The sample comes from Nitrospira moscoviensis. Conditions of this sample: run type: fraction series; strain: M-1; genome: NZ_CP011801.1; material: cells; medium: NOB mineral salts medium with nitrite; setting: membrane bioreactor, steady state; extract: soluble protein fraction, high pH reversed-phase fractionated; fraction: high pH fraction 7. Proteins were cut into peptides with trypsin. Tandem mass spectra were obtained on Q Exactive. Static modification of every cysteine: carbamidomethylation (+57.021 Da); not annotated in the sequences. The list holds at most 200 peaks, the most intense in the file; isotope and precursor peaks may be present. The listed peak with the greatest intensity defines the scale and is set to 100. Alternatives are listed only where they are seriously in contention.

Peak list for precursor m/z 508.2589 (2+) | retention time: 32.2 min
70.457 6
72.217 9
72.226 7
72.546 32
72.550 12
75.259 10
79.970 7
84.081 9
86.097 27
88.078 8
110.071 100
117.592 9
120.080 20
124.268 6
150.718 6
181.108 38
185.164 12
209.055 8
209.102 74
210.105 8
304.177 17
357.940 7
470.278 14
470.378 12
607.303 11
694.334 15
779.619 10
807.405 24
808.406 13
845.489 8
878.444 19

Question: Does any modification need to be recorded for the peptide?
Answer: Negative.

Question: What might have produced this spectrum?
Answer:
  HALSPFMGR	almost certain

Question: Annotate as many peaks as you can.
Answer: 86.097 is immonium L/I, 110.071 is immonium H, 120.080 is immonium F, 181.108 is a2, 209.102 is b2, 210.105 is b2 M+1, 304.177 is b3-H2O, 607.303 is y5, 694.334 is y6, 807.405 is y7, 808.406 is y7 M+1, 878.444 is y8

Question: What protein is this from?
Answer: Polymerase beta nucleotidyltransferase domain-containing protein (NITMOv2_2741, A0A0K2GDX1), residues 13 to 21.

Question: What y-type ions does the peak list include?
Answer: y5, y6, y7 and y8.

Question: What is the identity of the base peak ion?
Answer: That peak, m/z 110.071, is immonium H: the immonium ion of histidine.

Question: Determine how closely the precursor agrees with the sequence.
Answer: Taking 508.2607 as the calculated m/z, the error equals -3.6 ppm.